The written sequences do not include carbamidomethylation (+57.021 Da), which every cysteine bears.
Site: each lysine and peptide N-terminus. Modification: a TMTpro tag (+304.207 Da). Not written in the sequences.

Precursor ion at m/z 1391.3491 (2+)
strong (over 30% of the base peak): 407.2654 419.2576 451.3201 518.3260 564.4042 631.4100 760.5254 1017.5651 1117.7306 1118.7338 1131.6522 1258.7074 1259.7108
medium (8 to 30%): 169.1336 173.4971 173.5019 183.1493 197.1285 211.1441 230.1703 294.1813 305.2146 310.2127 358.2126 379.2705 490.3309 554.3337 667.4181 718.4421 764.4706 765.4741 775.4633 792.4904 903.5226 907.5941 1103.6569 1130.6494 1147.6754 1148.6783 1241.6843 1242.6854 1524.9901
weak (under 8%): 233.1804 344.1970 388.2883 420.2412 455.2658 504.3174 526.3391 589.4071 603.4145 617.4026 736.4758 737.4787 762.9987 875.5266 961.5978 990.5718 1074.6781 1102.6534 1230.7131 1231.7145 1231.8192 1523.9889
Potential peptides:
  NVLSGQNLQPPVIPLFPVIK	0.99
Modified residues: only the fixed ones | Precursor mass error: +0.8 ppm | Share of listed intensity explained: 82% | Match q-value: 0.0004 | Source protein: Rap guanine nucleotide exchange factor 2 (Rapgef2, F1M386) | Protein positions: 855-874 | Neutral mass: 2780.684 Da | Stretches of unproven order: P10-I13, P14-L15, P17-V18
Peak identities: 169.1336 internal PV-CO, 183.1493 internal IP-CO, 197.1285 internal PV, 211.1441 internal IP, 294.1813 internal PPV, 305.2146 tag ion, 310.2127 internal PVI, 344.1970 internal FPV, 358.2126 internal PLF, 407.2654 internal PPVI, 419.2576 b1, 451.3201 y1, 455.2658 internal PLFP, 490.3309 a2, 504.3174 internal PPVIP, 518.3260 b2, 554.3337 internal PLFPV, 564.4042 y2, 603.4145 a3, 617.4026 internal PPVIPL, 631.4100 b3, 667.4181 internal PVIPLF, 718.4421 b4, 760.5254 y4, 775.4633 b5, 875.5266 a6, 903.5226 b6, 907.5941 y5, 1017.5651 b7, 1102.6534 a8, 1103.6569 a8 isotope, 1117.7306 y7, 1118.7338 y7 isotope, 1130.6494 b8, 1131.6522 b8 isotope, 1230.7131 a9, 1241.6843 b9-NH3, 1242.6854 b9-NH3 isotope, 1258.7074 b9, 1259.7108 b9 isotope, 1523.9889 y11

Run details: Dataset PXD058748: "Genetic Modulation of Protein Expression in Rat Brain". Organism(s): Rattus norvegicus. The enzyme used for digestion was trypsin. Setup: Orbitrap Fusion, HCD.